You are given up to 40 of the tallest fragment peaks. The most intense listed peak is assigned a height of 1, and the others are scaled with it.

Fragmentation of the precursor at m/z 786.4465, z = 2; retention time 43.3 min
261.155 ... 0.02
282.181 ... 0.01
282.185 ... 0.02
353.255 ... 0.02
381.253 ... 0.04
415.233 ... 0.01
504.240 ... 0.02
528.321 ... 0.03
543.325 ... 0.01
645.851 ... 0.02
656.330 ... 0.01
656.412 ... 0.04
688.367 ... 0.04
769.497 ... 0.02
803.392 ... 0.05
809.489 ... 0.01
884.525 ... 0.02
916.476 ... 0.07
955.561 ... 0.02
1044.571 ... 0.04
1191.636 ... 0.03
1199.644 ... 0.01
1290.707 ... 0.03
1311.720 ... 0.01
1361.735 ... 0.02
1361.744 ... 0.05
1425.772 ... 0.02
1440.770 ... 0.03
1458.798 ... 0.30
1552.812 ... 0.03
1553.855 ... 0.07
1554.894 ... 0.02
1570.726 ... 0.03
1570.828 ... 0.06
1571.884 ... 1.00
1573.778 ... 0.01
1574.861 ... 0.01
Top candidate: IPAVFKIDALNENK (prob. 99%)
Mods: none; Mass error: +4.2 ppm; Share of listed intensity explained: 86%; Backbone bonds with an ion: 12 of 13; Source protein: Beta-lactoglobulin (LGB, P02754); Residues: 94-107; Organism: Bos taurus; Measured neutral mass: 1570.878 Da
Explained peaks:
261.155 → y(2) +NK
504.240 → y(4) +NE
688.367 → y(6) +AL
803.392 → y(7) +D
916.476 → y(8) +I
1044.571 → y(9) +K
1191.636 → y(10) +F
1290.707 → y(11) +V
645.851 → y(11)^2+
1361.744 → y(12) +A
1458.798 → y(13) +P
282.181 → b(3) +IPA
381.253 → b(4) +V
528.321 → b(5) +F
656.412 → b(6) +K
769.497 → b(7) +I
884.525 → b(8) +D
955.561 → b(9) +A
1311.720 → b(12) +LNE
1425.772 → b(13) +N
1440.770 → y(13)-H2O
353.255 → a(4)
1571.884 → precursor
415.233 → int(PAVF)

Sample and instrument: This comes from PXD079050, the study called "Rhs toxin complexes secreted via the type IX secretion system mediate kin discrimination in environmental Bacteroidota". Sample origin: Chryseobacterium nematophagum. Proteolytic enzyme: trypsin. The mass spectrometer used for acquisition was timsTOF HT.